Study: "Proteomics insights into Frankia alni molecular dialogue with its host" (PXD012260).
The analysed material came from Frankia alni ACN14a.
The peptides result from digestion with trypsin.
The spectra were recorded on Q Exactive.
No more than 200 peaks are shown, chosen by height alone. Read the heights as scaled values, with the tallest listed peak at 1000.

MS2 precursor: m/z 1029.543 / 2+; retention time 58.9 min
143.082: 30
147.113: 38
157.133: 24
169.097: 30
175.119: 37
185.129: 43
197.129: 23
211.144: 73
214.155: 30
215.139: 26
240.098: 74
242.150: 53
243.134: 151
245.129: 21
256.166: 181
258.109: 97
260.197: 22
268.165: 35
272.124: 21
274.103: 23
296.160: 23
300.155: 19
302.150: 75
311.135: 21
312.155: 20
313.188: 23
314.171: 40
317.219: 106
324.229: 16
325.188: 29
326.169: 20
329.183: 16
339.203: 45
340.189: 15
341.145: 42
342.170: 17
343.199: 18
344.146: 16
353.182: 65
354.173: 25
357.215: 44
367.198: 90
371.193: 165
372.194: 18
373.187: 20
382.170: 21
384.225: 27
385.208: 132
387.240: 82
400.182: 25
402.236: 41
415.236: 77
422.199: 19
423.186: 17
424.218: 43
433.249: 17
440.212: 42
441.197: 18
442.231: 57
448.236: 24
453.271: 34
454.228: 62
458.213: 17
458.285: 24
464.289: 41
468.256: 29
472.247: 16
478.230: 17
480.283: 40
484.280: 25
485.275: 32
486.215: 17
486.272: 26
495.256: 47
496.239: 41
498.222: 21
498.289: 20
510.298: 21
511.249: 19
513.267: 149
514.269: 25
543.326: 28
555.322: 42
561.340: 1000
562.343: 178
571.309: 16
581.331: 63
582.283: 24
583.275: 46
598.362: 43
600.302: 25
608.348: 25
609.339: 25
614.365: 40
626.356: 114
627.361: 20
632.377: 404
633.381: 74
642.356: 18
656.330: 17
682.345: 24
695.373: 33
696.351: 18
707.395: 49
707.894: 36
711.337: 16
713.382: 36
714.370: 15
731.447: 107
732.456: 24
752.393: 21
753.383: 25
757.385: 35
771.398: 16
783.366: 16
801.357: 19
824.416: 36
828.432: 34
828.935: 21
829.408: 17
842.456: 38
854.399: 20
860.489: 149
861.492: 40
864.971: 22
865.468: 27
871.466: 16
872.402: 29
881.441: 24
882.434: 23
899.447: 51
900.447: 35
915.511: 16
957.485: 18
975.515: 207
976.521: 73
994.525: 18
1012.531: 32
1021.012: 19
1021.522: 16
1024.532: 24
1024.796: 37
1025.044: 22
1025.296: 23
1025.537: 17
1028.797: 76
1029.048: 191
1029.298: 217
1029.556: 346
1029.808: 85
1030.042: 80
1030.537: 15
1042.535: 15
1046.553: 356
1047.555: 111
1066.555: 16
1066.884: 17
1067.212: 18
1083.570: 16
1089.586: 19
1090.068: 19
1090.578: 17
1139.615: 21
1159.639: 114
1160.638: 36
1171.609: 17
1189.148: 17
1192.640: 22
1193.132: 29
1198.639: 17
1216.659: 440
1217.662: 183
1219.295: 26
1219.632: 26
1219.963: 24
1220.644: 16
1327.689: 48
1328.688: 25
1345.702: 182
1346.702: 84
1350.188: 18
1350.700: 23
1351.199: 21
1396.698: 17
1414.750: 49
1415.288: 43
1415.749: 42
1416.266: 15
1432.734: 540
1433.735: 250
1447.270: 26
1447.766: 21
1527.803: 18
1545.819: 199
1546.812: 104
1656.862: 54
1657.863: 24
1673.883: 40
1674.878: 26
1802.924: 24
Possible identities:
  AALEQLSEGLADEVAPFGIK [0.99]
PTMs: none
Chemical formula: C92H148N22O31
Monoisotopic mass: 2057.0681 Da
Intensity explained: 67%
Residues whose order the peaks leave open: none
Peak assignments: 143.082 is b2+; 147.113 is y1+; 157.133 is internal-AL-CO; 169.097 is internal-AP; 185.129 is internal-AL; 214.155 is internal-QL-CO; 215.139 is internal-LE-CO; 240.098 is internal-EQ-H2O; 242.150 is internal-QL; 243.134 is internal-LE; 245.129 is internal-PF; 256.166 is b3+; 258.109 is internal-EQ; 260.197 is y2+; 268.165 is internal-VAP; 274.103 is internal-SEG; 296.160 is internal-ALE-H2O; 300.155 is internal-EGL; 302.150 is internal-PFG; 314.171 is internal-ALE; 317.219 is y3+; 329.183 is internal-QLS; 344.146 is internal-DEV; 353.182 is internal-LEQ-H2O; 357.215 is a4+; 367.198 is b4-H2O+; 371.193 is internal-LEQ; 372.194 is internal-LEQ isotope; 373.187 is internal-APFG; 385.208 is b4+; 415.236 is internal-VAPF; 442.231 is internal-ALEQ; 464.289 is y4+; 484.280 is internal-LEQL; 485.275 is a5+; 495.256 is b5-H2O+; 496.239 is b5-NH3+; 513.267 is b5+; 514.269 is b5+ isotope; 561.340 is y5+; 562.343 is y5+ isotope; 626.356 is b6+; 627.361 is b6+ isotope; 632.377 is y6+; 633.381 is y6+ isotope; 695.373 is b7-H2O+; 696.351 is b7-NH3+; 713.382 is b7+; 731.447 is y7+; 732.456 is y7+ isotope; 824.416 is b8-H2O+; 828.432 is y16-H2O++; 828.935 is y16-H2O++ isotope; 860.489 is y8+; 861.492 is y8+ isotope; 881.441 is b9-H2O+; 899.447 is b9+; 900.447 is b9+ isotope; 975.515 is y9+; 976.521 is y9+ isotope; 994.525 is b10-H2O+; 1012.531 is b10+; 1046.553 is y10+; 1047.555 is y10+ isotope; 1083.570 is b11+; 1159.639 is y11+; 1160.638 is y11+ isotope; 1198.639 is y12-H2O+; 1216.659 is y12+; 1217.662 is y12+ isotope; 1327.689 is y13-H2O+; 1328.688 is y13-H2O+ isotope; 1345.702 is y13+; 1346.702 is y13+ isotope; 1432.734 is y14+; 1433.735 is y14+ isotope; 1527.803 is y15-H2O+; 1545.819 is y15+; 1546.812 is y15+ isotope; 1656.862 is y16-NH3+; 1657.863 is y16-NH3+ isotope; 1673.883 is y16+; 1674.878 is y16+ isotope; 1802.924 is y17+